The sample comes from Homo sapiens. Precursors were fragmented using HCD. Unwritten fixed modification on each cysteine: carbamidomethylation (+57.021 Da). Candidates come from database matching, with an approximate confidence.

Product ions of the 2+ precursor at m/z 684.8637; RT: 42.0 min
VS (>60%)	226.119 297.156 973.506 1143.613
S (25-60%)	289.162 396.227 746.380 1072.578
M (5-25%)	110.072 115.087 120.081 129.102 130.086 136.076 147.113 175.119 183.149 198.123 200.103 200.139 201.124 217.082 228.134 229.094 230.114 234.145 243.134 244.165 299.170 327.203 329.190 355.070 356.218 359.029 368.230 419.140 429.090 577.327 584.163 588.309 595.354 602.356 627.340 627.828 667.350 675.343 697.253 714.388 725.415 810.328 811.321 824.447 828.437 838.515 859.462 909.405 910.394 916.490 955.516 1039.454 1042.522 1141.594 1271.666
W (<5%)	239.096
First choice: PQAVGGLASALDNR (confidence 99%)
Calculated monoisotopic mass: 1367.7157 Da
Mass error: -2.1 ppm
Bonds covered: 11 of 13
Observed mass: 1367.713 Da
Annotated peaks:
175.119 y1
289.162 y2
588.309 y5
675.343 y6
746.380 y7
859.462 y8
916.490 y9
973.506 y10
1072.578 y11
1143.613 y12
1271.666 y13
226.119 b2
297.156 b3
396.227 b4
627.340 y13-H2O^2
627.828 y13-NH3^2
198.123 a2
368.230 a4
200.103 QA internal
228.134 AVG internal
230.114 ASA internal
299.170 QAV internal
327.203 VGGL internal